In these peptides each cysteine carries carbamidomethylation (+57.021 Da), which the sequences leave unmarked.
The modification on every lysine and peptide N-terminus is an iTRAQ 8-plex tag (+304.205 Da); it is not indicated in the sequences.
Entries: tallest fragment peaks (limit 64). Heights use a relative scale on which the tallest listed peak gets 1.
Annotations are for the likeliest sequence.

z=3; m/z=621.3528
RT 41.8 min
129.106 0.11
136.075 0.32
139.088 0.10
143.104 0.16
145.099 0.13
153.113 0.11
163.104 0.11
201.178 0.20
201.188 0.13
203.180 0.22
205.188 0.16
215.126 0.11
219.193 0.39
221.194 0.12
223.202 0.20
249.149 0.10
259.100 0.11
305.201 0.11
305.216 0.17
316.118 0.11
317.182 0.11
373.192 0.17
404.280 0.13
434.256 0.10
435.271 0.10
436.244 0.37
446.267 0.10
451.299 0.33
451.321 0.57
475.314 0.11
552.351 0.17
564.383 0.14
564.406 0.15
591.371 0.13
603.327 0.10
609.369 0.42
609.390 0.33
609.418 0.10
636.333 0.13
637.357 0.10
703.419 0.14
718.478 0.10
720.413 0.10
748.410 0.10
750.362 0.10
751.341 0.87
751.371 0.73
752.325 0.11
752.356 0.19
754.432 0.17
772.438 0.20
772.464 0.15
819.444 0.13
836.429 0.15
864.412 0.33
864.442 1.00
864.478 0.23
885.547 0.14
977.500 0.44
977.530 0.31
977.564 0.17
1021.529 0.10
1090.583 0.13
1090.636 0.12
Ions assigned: y1 (451.321), y3 (609.390), y3^2 (305.201), y4 (772.438), y5 (885.547), b3 (636.333), b4 (751.371), b5 (864.442), b6 (977.530), b7 (1090.636), y3-H2O (591.371), y4-H2O (754.432), int. AED (316.118), imm. Y (136.075), intact tag (305.216)
Best candidate: MAEDLILYGTK
Confidence in the match: 0.99
Molecular formula: C70[13C]14H140N18[15N]2O24S
Calculated mass: 1861.0480 Da
Backbone bonds with an ion: 7 of 10
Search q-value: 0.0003
Protein's organism: Felis catus
Observed mass: 1861.037 Da
Residues whose order the peaks leave open: M1-E3, G9-T10

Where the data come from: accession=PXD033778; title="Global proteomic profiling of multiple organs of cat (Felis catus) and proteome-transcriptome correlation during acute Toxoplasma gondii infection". The analysed material came from Felis catus. Recorded for this sample: time: 7 days post-infection. Protein cleavage by trypsin. The measurements were made on TripleTOF 5600.